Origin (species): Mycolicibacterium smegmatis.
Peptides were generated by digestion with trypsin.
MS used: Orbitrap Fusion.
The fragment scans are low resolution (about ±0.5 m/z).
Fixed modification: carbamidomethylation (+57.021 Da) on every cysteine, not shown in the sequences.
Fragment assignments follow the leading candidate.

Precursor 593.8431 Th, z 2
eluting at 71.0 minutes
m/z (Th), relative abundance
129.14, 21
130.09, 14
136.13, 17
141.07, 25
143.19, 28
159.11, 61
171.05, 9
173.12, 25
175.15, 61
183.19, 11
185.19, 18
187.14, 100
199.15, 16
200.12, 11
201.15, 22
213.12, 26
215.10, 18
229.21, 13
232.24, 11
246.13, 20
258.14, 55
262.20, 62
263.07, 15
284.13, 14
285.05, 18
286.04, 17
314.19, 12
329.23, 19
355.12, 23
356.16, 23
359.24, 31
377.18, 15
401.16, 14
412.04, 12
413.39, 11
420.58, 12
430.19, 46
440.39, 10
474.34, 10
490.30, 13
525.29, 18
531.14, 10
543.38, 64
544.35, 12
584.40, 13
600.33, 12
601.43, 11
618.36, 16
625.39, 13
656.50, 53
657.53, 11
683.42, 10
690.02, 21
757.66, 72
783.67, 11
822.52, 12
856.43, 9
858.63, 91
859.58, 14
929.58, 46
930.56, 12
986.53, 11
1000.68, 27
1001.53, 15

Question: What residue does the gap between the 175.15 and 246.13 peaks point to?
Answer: The gap amounts to 70.98; the matching residue is alanine (A) at residue mass 71.04.

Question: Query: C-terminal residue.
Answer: Arginine (R).

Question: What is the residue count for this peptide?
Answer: The peptide has 12 residues.

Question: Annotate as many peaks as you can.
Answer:
159.11 a2
175.15 y1
187.14 b2
246.13 y2
258.14 b3
329.23 b4
359.24 y3
430.19 b5
543.38 y5
544.35 y5 iso1
656.50 y6
657.53 y6 iso1
757.66 y7
858.63 y8
859.58 y8 iso1
929.58 y9
930.56 y9 iso1
1000.68 y10
1001.53 y10 iso1

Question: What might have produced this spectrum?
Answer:
- GEAATTLLALAR: secure, 99%

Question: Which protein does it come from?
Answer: Carboxyltransferase subunit of acetyl-CoA carboxylase (accD3, I7G8E8), residues 277 to 288.